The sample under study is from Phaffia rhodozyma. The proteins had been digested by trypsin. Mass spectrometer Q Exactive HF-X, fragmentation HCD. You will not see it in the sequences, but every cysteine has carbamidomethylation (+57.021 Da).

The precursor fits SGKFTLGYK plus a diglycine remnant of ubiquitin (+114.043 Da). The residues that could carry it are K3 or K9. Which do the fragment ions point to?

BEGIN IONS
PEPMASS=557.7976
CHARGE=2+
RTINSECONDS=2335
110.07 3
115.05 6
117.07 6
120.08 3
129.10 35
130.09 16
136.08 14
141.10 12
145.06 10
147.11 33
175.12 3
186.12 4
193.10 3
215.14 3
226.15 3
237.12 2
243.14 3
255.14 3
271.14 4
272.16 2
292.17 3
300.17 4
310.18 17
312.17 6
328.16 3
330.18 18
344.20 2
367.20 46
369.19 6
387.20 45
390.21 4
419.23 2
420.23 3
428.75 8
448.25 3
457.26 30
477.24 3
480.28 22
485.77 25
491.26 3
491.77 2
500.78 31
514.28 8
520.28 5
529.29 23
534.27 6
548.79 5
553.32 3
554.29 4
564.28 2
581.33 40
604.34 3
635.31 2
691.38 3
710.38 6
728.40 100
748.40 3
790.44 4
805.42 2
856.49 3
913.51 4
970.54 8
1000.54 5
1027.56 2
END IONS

The modification is located at K3, i.e. SGK(gg)FTLGYK. The assignment to K3 agrees with y3 at 367.20, b3 at 387.20 and y6 at 728.40, while the assignment to K9 does not.

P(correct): 0.99
Peaks accounted for: 117.07 a2, 120.08 F immonium, 129.10 y1-H2O, 130.09 y1-NH3, 136.08 Y immonium, 145.06 b2, 147.11 y1, 215.14 int(TL), 272.16 int(TLG), 292.17 y2-H2O, 300.17 int(GK(gg)), 310.18 y2, 367.20 y3, 369.19 b3-H2O, 387.20 b3, 390.21 int(K(gg)F), 419.23 int(FTLG), 480.28 y4, 485.77 y7++, 491.26 int(K(gg)FT), 514.28 y8++, 534.27 b4, 548.79 p-H2O++, 581.33 y5, 604.34 int(K(gg)FTL), 635.31 b5, 710.38 y6-H2O, 728.40 y6, 748.40 b6, 805.42 b7, 970.54 y7, 1027.56 y8